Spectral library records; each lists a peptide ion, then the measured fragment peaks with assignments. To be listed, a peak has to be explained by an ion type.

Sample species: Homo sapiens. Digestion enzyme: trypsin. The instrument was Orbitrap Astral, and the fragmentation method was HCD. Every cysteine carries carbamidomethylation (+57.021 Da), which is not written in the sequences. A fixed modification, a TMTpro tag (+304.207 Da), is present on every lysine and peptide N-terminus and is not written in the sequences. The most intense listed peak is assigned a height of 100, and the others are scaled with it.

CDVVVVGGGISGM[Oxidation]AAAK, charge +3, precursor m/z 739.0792
- 271.1398|8 "int VGGG"
- 305.2160|14 "tag ion"
- 413.2409|8 "int DVVV"
- 437.2578|8 "a1"
- 451.3181|34 "y1"
- 522.3558|76 "y2"
- 580.2744|42 "b2"
- 593.3959|16 "y3"
- 664.4343|9 "y4"
- 679.3380|71 "b3"
- 717.7360|17 "prec-CH4SO³⁺"
- 718.0714|42 "prec-CH4SO³⁺ iso1"
- 778.4067|100 "b4"
- 804.4879|19 "y6-CH4SO"
- 877.4797|65 "b5"
- 891.5183|27 "y7-CH4SO"
- 976.5384|20 "b6"
- 1061.6285|13 "y9-CH4SO"
- 1147.6143|19 "b9"
- 1175.6625|10 "y11-CH4SO"
Posterior probability: 90%